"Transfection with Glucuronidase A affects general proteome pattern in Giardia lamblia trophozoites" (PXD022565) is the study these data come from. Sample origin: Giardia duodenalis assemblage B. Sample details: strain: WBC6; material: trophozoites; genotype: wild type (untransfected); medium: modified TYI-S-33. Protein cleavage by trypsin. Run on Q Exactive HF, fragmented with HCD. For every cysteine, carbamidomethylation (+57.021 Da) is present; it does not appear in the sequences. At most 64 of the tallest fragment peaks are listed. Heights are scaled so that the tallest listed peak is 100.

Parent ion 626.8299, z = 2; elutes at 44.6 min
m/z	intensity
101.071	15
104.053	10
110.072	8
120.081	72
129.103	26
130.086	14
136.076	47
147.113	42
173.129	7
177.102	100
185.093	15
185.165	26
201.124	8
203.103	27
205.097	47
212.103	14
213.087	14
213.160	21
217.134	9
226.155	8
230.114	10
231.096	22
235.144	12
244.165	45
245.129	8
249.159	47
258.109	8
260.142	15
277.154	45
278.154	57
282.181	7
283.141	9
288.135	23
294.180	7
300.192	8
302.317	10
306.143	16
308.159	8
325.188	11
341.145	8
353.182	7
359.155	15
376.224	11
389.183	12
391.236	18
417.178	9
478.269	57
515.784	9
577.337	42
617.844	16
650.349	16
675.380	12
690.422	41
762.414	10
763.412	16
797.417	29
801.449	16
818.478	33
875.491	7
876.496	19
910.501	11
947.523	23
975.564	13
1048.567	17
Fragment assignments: 177.102 -> a2, 120.081 -> immonium F, 478.269 -> y4, 278.154 -> y2, 205.097 -> b2, 147.113 -> y1, 577.337 -> y5, 690.422 -> y6, 818.478 -> y7, 203.103 -> int. TE-CO, 129.103 -> y1-H2O, 185.165 -> int. IV-CO, 947.523 -> y8, 288.135 -> b3-H2O, 231.096 -> int. TE, 213.160 -> int. IV, 391.236 -> y3, 1048.567 -> y9, 306.143 -> b3, 801.449 -> y7-NH3, 359.155 -> int. TEQ, 260.142 -> y2-H2O, 101.071 -> immonium Q, 130.086 -> y1-NH3, 213.087 -> int. TE-H2O, 230.114 -> int. EQ-CO, 104.053 -> immonium M, 515.784 -> y9-H2O^2+, 417.178 -> b4-H2O, 201.124 -> int. SI, 300.192 -> int. IVS, 258.109 -> int. EQ, 341.145 -> int. TEQ-H2O, 173.129 -> int. SI-CO, 282.181 -> int. IVS-H2O
Sequence: GFTEQIVSIMK
Estimated probability: 90%
Mods: none; Mass error: -6.4 ppm; Backbone bonds with an ion: 9 of 10; From protein: RNA helicase (QR46_3743, A0A132NQ69); Order taken from the database: G1-F2